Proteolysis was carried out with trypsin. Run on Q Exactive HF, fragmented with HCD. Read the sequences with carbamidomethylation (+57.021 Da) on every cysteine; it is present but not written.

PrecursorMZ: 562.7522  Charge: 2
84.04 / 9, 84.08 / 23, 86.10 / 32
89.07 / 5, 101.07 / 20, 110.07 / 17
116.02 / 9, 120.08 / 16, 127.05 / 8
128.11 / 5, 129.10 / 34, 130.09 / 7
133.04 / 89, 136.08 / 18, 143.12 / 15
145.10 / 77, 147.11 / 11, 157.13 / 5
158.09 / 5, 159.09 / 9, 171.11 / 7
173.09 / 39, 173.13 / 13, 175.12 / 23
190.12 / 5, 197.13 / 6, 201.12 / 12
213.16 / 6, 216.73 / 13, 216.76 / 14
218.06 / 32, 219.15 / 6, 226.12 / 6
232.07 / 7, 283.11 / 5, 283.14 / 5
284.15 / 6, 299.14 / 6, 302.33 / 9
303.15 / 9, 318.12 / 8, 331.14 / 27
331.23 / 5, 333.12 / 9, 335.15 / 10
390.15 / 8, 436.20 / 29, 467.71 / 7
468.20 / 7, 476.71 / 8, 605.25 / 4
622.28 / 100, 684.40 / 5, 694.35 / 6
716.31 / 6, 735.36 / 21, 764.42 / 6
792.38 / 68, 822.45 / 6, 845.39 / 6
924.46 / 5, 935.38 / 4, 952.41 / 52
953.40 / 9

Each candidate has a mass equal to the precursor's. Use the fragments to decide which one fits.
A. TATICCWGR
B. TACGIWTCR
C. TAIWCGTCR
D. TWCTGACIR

Answer B: TACGIWTCR.

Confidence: 99%
Fragment annotation: y4 at 622.28, immonium C(cam) at 133.04, a2 at 145.10, y6 at 792.38, y7 at 952.41, b2 at 173.09, internal CG at 218.06, immonium L/I at 86.10, y3 at 436.20, internal CGI at 331.14, y1 at 175.12, y5 at 735.36, internal GI-CO at 143.12, y2 at 335.15, b3 at 333.12, immonium W at 159.09, b4 at 390.15, y7 2+ at 476.71, y2-NH3 at 318.12, y7-H2O 2+ at 467.71, internal AC at 232.07, y7-NH3 2+ at 468.20, internal GI at 171.11, y1-NH3 at 158.09, y7-NH3 at 935.38, y4-NH3 at 605.25